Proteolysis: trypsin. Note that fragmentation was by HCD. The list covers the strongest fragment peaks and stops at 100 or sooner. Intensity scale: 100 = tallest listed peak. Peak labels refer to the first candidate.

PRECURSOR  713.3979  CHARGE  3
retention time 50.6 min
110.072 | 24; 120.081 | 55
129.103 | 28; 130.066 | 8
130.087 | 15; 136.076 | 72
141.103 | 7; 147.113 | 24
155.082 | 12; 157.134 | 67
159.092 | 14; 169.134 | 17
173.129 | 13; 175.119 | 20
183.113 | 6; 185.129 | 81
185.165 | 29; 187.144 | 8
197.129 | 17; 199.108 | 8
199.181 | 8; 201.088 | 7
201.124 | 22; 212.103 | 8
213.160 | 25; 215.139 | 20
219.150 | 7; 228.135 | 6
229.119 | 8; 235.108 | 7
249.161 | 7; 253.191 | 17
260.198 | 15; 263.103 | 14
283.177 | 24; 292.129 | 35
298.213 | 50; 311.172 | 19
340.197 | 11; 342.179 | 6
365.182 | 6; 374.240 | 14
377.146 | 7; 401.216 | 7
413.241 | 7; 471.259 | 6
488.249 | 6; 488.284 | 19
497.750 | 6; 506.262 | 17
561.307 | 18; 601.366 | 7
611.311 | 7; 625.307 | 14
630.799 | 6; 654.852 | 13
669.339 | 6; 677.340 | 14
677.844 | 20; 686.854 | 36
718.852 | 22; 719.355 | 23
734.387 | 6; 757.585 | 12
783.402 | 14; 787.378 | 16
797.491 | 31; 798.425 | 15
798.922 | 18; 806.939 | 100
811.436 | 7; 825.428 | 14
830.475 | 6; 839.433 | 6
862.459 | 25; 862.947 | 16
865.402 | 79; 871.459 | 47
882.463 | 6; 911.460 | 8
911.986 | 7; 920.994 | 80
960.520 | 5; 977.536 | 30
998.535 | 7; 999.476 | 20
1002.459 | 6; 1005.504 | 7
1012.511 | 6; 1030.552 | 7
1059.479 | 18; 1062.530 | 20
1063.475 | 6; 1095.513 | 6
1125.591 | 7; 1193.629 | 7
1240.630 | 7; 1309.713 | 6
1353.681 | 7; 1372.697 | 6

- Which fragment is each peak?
  y1 at 147.11, y2 at 260.20, y3 at 374.24, y4 at 488.28, y5 at 601.37, y7 at 830.48, y9 at 1030.55, y14^2 at 806.94, y15^2 at 871.46, y16^2 at 920.99, y17^2 at 977.54, b2 at 185.13, b3 at 298.21, y1-18 at 129.10, y1-17 at 130.09, y4-17 at 471.26, y14-17^2 at 798.43, y15-18^2 at 862.46, y15-17^2 at 862.95, y16-18^2 at 911.99, a2 at 157.13, internal LNN at 342.18, y14-17^2 13C at 798.92

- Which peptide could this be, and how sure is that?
  1. ALIVEPSRELAEQTLNNIK, 0.99

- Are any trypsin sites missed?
  1, located after R8.